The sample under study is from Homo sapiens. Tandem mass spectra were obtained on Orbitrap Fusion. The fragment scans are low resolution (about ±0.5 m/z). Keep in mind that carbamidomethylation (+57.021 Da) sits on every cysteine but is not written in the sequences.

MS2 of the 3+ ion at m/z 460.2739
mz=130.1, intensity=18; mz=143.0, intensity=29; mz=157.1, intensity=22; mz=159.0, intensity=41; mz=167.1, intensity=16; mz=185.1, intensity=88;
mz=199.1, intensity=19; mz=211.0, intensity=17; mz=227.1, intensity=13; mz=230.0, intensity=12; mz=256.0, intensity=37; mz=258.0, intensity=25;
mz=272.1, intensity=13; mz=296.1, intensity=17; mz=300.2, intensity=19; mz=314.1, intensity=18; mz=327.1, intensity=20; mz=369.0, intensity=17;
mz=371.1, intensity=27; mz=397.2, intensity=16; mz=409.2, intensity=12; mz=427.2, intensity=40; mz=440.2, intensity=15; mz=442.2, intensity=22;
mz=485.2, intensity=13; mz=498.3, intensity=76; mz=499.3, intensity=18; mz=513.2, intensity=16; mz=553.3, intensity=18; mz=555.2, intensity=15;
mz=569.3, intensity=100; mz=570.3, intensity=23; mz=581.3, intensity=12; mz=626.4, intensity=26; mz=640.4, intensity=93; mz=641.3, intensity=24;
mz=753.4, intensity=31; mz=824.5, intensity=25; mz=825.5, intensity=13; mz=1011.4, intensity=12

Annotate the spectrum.
y1 +R(+10.01) 185.1 | y2 +E 314.1 | y3 +L 427.2 | y4 +A 498.3 | y5 +A 569.3 | y6 +A 640.4 | y7 +L 753.4 | y8 +A 824.5 | b2 +AA 143.0 | b3 +L 256.0 | b5 +LW 555.2 | b6 +A 626.4 | y1-H2O 167.1 | y2-H2O 296.1 | y3-H2O 409.2 | y10-H2O^2 553.3 | Imm-W 159.0 | y4 isotope 499.3 | y5 isotope 570.3 | y6 isotope 641.3 | y8 isotope 825.5

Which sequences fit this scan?
AALLWALAAALER(+10.01) - firm

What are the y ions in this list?
y1, y2, y3, y4, y5, y6, y7 and y8.

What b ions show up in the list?
b2, b3, b5 and b6.